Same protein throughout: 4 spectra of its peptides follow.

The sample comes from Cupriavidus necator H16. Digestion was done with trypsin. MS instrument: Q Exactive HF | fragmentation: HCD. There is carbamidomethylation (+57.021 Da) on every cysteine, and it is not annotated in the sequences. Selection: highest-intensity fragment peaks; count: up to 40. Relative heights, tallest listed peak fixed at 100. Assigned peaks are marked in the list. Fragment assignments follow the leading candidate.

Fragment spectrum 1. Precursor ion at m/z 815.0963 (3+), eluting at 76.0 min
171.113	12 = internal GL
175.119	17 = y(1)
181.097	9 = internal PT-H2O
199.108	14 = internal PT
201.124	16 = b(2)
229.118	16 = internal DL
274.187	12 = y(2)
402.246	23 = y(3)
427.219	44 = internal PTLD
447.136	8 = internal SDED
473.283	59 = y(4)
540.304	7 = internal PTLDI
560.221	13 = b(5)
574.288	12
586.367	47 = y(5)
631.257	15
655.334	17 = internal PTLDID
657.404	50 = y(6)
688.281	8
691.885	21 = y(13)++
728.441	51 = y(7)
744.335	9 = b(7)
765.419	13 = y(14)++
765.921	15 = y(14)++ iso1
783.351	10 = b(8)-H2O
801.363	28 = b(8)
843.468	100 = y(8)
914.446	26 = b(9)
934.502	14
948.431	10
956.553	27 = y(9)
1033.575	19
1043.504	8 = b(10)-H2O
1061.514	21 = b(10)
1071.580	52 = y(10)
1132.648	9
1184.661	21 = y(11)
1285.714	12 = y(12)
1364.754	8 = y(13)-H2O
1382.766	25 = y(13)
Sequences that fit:
1. ISDEDLAGLFPTLDIDAALAQVR (secure, 99%)

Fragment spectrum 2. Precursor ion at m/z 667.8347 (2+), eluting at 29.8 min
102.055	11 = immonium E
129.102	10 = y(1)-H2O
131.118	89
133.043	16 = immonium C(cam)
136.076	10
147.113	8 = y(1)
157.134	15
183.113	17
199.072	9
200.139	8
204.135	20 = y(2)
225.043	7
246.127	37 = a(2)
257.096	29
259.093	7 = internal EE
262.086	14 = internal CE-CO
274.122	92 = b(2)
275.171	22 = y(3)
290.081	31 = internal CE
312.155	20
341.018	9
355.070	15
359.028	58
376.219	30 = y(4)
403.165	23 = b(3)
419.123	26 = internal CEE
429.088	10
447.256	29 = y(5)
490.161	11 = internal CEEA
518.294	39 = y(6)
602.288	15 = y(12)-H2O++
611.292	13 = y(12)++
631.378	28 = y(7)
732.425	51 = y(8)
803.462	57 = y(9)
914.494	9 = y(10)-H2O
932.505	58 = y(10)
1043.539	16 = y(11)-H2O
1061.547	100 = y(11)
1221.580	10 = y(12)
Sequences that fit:
1. LCEEATLAATAGK (secure, 99%)

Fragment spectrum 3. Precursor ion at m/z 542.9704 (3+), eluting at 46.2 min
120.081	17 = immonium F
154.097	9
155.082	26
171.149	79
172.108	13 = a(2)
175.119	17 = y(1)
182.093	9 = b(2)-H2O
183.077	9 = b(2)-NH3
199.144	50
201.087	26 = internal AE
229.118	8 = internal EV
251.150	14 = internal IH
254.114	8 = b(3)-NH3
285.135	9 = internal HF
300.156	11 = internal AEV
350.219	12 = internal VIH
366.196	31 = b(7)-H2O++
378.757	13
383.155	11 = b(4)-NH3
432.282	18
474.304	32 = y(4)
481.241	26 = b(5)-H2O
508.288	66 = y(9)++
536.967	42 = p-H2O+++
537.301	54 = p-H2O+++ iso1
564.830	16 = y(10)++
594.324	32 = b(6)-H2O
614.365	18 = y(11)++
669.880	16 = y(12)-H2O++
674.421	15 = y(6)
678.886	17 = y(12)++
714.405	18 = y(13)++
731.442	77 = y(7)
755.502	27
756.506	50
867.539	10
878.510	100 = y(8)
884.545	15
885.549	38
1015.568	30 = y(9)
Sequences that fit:
1. QAAEVIHFGSISLVR (secure, 99%)

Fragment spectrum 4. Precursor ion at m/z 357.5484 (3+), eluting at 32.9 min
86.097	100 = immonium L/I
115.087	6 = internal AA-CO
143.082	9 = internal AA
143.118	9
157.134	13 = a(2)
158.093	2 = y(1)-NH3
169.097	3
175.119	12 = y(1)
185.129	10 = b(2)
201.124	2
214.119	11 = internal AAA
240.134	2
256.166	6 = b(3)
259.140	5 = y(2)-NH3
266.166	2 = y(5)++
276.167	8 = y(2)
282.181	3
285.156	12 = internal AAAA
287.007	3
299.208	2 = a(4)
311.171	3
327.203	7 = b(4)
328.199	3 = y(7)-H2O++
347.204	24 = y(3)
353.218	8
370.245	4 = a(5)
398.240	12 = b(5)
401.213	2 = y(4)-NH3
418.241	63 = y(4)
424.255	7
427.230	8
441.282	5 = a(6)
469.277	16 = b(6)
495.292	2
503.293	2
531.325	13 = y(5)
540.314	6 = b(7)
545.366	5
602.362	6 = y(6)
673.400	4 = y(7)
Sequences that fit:
1. LAAAAAAIAATR (secure, 99%)

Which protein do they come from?
Carbohydrate kinase (frcK, Q0K134).

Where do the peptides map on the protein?
QAAEVIHFGSISLVR (120-134), LCEEATLAATAGK (141-153), ISDEDLAGLFPTLDIDAALAQVR (186-208), LAAAAAAIAATR (275-286).

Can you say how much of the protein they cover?
That is 63 of 303 residues, so 21%.